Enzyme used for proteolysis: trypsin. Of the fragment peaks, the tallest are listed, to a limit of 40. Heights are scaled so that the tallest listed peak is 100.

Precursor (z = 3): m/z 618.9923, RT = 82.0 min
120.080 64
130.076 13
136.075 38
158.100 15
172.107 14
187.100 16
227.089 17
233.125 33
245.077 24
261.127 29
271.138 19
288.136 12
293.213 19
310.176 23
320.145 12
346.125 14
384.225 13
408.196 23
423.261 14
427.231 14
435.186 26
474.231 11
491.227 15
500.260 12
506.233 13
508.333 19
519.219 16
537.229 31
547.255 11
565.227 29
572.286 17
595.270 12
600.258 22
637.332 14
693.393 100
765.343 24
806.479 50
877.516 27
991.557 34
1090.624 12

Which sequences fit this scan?
#1 EDLPYFVNALGNVLYK (prob. 99%)

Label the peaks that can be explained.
[(310.176, "y2"), (423.261, "y3"), (693.393, "y6"), (806.479, "y7"), (877.516, "y8"), (991.557, "y9"), (1090.624, "y10"), (245.077, "b2"), (765.343, "b6"), (271.138, "internal GNV"), (384.225, "internal LGNV"), (120.080, "F immonium"), (136.075, "Y immonium")]

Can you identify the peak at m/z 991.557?
Peak m/z 991.557 -> y9: the last 9 residues (NALGNVLYK), charge 1+.

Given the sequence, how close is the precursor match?
The theoretical m/z is 618.9927, which gives an error of -0.7 ppm.